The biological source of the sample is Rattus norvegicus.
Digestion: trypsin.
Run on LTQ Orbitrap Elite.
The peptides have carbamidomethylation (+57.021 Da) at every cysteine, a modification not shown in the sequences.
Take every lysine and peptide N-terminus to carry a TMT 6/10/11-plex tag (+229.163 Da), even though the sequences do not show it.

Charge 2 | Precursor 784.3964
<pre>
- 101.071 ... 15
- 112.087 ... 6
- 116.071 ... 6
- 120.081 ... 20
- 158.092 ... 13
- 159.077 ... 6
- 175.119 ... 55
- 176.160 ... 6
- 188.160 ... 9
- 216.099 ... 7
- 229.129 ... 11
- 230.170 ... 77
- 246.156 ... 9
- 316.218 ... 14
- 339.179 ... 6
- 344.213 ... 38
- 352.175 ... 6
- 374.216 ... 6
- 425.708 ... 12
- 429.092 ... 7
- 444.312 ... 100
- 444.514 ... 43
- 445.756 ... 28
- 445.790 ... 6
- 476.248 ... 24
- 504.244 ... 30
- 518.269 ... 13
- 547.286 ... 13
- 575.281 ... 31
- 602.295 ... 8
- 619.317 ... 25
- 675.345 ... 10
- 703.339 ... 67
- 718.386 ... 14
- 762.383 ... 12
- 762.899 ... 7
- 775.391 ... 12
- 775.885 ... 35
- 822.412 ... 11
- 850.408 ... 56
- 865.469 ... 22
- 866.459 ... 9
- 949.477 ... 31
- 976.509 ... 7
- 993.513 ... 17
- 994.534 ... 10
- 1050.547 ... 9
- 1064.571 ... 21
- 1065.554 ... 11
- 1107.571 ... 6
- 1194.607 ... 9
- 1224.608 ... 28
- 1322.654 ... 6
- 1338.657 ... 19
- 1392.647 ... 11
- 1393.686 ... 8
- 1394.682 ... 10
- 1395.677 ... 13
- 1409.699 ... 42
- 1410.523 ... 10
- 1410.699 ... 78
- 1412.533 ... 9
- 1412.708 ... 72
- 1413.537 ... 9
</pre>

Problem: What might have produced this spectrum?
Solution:
- NCAQFVTGSQAR - near certain

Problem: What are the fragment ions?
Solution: imm. Q 101.071 | imm. R-NH3 112.087 | imm. F 120.081 | y1-NH3 158.092 | int. TG 159.077 | y1 175.119 | int. SQ 216.099 | y2-NH3 229.129 | tag ion 230.170 | y2 246.156 | a1 316.218 | b1 344.213 | y3 374.216 | a2 476.248 | b2 504.244 | y5 518.269 | a3 547.286 | b3 575.281 | y6-NH3 602.295 | y6 619.317 | a4 675.345 | b4 703.339 | y7 718.386 | precursor-H2O++ 775.391 | precursor-NH3++ 775.885 | a5 822.412 | b5 850.408 | b6 949.477 | y9 993.513 | b11 1393.686 | b11 isotope 1394.682 | b11 2nd isotope 1395.677

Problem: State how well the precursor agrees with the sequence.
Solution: The calculated m/z comes out at 784.3961, for an error of +0.4 ppm.